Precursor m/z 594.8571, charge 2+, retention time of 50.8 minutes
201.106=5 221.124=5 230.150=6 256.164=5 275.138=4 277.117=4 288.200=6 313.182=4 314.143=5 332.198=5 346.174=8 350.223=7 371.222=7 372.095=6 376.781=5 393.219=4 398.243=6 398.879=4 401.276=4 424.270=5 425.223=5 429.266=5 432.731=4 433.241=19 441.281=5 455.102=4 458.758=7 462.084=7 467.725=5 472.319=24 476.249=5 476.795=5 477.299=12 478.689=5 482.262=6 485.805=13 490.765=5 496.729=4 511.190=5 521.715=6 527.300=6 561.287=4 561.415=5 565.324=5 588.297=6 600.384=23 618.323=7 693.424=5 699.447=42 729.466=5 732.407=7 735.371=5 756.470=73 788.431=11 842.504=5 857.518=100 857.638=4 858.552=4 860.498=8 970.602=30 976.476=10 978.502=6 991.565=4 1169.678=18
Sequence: AFITGVQALLR
Est. probability: 99%
Mods: none
Chemical formula: C55H93N15O14
Calculated monoisotopic mass: 1187.7026 Da
Matched intensity: 59%
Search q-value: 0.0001
From protein: 2-oxoacid ferredoxin oxidoreductase Vor (vor, A0A0H3CCR2)
Organism: Caulobacter vibrioides
Residues whose order the peaks leave open: A1-F2, L10-R11
Assignments:
m/z 288.200: y2
m/z 472.319: y4
m/z 600.384: y5
m/z 699.447: y6
m/z 350.223: y6 2+
m/z 756.470: y7
m/z 857.518: y8
m/z 429.266: y8 2+
m/z 970.602: y9
m/z 485.805: y9 2+
m/z 332.198: b3
m/z 433.241: b4
m/z 788.431: b8
m/z 476.795: y9-H2O 2+
m/z 477.299: y9-NH3 2+
m/z 201.106: b2-H2O

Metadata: Sample species: Caulobacter vibrioides NA1000. Recorded for this sample: strain: NA1000; medium: PYE. Digestion: trypsin. For these measurements the instrument was timsTOF Pro.